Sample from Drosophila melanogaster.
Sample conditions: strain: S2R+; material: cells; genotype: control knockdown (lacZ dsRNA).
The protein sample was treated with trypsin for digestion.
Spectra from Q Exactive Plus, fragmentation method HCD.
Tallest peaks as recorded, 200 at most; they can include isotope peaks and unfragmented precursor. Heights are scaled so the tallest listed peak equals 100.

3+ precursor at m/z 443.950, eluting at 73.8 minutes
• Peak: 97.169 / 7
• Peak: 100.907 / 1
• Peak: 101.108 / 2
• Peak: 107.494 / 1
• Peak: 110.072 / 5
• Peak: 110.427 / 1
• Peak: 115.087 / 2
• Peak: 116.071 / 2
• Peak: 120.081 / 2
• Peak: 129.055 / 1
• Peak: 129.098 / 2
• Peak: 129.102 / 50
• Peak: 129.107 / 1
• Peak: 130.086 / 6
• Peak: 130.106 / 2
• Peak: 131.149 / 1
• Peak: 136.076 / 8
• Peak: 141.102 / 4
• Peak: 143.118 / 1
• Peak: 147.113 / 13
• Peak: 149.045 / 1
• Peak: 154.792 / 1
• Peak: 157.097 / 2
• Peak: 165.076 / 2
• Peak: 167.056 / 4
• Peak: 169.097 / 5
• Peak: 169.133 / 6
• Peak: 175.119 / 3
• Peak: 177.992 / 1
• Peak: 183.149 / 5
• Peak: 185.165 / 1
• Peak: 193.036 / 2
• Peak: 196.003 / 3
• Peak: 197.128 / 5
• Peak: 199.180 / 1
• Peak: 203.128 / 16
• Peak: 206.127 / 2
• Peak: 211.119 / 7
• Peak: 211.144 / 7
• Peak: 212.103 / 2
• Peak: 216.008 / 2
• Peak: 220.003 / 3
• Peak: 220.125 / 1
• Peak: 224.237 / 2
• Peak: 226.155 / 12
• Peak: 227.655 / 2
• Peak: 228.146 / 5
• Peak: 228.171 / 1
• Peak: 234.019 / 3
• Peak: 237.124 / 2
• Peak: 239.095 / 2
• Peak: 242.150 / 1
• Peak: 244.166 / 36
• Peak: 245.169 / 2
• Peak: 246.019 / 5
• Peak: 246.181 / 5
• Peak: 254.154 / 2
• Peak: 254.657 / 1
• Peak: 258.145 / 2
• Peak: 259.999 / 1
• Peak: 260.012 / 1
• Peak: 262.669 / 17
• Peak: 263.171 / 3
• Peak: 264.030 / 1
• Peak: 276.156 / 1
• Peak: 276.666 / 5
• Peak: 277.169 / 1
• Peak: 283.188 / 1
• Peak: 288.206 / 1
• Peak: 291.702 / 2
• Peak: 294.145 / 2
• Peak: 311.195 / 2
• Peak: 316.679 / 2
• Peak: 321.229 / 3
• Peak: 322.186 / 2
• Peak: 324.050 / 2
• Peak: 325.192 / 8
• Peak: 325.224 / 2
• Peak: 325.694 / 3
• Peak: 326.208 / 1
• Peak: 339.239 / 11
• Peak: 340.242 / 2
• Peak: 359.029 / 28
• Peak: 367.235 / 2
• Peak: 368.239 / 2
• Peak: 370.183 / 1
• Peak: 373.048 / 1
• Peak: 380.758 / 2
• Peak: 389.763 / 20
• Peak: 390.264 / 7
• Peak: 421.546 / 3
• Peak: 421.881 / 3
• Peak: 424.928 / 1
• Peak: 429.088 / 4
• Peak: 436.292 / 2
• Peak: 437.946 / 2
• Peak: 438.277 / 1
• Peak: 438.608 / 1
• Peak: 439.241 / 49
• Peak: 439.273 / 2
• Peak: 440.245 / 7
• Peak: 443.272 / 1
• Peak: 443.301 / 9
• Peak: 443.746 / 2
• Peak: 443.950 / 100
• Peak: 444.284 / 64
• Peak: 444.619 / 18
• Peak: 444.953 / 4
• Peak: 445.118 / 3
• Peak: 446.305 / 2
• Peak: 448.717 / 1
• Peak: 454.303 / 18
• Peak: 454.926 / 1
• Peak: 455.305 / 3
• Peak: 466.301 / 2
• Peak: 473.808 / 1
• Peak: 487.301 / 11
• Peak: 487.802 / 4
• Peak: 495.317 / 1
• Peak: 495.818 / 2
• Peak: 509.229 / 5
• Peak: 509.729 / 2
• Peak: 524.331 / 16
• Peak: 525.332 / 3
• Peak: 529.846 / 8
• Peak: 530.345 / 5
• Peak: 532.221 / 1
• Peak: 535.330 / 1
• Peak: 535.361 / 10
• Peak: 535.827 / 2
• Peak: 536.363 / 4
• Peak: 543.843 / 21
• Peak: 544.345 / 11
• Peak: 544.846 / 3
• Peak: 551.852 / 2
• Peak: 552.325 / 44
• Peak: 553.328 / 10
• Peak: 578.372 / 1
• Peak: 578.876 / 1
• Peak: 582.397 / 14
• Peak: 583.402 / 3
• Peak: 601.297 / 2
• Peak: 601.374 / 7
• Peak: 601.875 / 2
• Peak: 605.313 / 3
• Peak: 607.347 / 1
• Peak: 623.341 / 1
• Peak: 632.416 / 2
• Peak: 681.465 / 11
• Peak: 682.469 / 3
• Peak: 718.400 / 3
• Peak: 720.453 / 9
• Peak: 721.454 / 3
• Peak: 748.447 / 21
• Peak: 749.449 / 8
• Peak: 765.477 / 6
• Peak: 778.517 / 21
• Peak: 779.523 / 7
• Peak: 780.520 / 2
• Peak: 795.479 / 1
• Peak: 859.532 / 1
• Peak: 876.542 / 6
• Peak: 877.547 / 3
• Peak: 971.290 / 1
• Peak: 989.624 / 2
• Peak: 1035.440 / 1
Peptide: ARPNLPVKPLPK (0.99)
Formula: C62H108N18O14
Matched intensity: 72%
Cleavages seen: 9 of 11
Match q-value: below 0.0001
Precursor neutral mass: 1328.828 Da
Fragment matches: 147.113 -> y1, 244.166 -> y2, 454.303 -> y4, 227.655 -> y4²⁺, 582.397 -> y5, 291.702 -> y5²⁺, 681.465 -> y6, 778.517 -> y7, 389.763 -> y7²⁺, 446.305 -> y8²⁺, 551.852 -> y10²⁺, 368.239 -> y10³⁺, 228.146 -> b2, 439.241 -> b4, 220.125 -> b4²⁺, 552.325 -> b5, 276.666 -> b5²⁺, 748.447 -> b7, 876.542 -> b8, 487.301 -> b9²⁺, 543.843 -> b10²⁺, 129.102 -> y1-H2O, 130.086 -> y1-NH3, 226.155 -> y2-H2O, 339.239 -> y3-H2O, 436.292 -> y4-H2O, 283.188 -> y5-NH3²⁺, 211.119 -> b2-NH3, 316.679 -> b6-NH3²⁺, 535.330 -> b10-NH3²⁺, 524.331 -> a5, 720.453 -> a7, 437.946 -> p-H2O³⁺, 443.950 -> p³⁺, 169.133 -> int(PV-CO), 183.149 -> int(LP-CO), 197.128 -> int(PV), 211.144 -> int(LP), 212.103 -> int(PN), 228.171 -> int(VK), 325.224 -> int(PVK), 535.361 -> int(PVKPL), 632.416 -> int(PVKPLP), 101.108 -> immonium K, 130.106 -> y1-H2O isotope, 245.169 -> y2 isotope, 277.169 -> b5²⁺ isotope, 340.242 -> y3-H2O isotope, 390.264 -> y7²⁺ isotope, 438.277 -> p-H2O³⁺ isotope, 438.608 -> p-H2O³⁺ 2nd isotope, 440.245 -> b4 isotope, 444.284 -> p³⁺ isotope, 444.619 -> p³⁺ 2nd isotope, 444.953 -> p³⁺ 3rd isotope, 455.305 -> y4 isotope, 487.802 -> b9²⁺ isotope, 525.332 -> a5 isotope, 535.827 -> b10-NH3²⁺ isotope, 536.363 -> int(PVKPL) isotope, 544.345 -> b10²⁺ isotope, 544.846 -> b10²⁺ 2nd isotope, 553.328 -> b5 isotope, 583.402 -> y5 isotope, 682.469 -> y6 isotope, 721.454 -> a7 isotope, 749.449 -> b7 isotope, 779.523 -> y7 isotope, 780.520 -> y7 2nd isotope, 877.547 -> b8 isotope